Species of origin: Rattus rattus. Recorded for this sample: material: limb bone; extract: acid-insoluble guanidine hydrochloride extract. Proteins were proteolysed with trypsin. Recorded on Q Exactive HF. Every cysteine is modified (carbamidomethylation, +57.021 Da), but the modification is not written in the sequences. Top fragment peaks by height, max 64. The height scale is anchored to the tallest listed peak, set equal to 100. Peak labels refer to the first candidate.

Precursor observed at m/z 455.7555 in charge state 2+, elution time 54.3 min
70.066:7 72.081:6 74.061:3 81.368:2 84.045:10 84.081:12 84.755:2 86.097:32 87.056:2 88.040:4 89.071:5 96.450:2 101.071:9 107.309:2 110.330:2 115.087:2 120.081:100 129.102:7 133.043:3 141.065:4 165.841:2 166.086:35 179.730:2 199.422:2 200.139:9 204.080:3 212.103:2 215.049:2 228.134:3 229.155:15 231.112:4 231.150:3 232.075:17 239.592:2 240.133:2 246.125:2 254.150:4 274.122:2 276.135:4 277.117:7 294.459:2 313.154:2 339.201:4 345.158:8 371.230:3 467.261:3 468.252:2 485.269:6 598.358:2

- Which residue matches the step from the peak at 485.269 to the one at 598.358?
  The distance between the peaks is 113.089, which fits the residue mass of leucine or isoleucine (L/I), 113.084.

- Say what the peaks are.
  166.086 y1; 313.154 y2; 228.134 b2; 485.269 b4; 598.358 b5; 339.201 b3-NH3; 467.261 b4-H2O; 87.056 a1; 200.139 a2; 371.230 internal LKE; 84.045 imm E-H2O; 84.081 imm K-NH3; 86.097 imm L/I; 120.081 imm F

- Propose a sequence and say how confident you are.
  NLKEIFF 0.85